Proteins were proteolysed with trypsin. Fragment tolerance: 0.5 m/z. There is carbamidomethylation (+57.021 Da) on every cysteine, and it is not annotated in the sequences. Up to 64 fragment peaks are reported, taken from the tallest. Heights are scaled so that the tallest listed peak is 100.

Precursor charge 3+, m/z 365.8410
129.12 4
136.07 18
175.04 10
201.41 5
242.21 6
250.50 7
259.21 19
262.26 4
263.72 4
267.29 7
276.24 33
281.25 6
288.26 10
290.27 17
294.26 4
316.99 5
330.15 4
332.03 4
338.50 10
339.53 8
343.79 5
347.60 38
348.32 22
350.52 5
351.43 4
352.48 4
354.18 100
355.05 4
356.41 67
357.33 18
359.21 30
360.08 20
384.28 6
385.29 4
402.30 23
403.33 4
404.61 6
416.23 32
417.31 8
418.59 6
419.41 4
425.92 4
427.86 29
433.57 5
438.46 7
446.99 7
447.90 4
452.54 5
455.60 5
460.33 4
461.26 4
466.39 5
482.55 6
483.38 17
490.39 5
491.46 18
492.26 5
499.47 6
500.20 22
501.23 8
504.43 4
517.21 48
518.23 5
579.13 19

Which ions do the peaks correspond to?
y1 (175.04); y2 (288.26); y3 (402.30); y4 (517.21); y4++ (259.21); b3 (359.21); b4 (416.23); b5++ (290.27); b6++ (347.60); y3-H2O (384.28); immonium Y (136.07); y3 13C (403.33); b4 13C (417.31); y4 13C (518.23)

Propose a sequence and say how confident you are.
{"KDDGYDNIR": 0.99}

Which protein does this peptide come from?
Coronin (CGI_10025126, K1QRW4), residues 26 to 34 (other genes whose proteins hold it: 2).

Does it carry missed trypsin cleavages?
Missed cleavages: 1; C-terminal to K1.

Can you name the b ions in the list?
b3, b4, b5 and b6.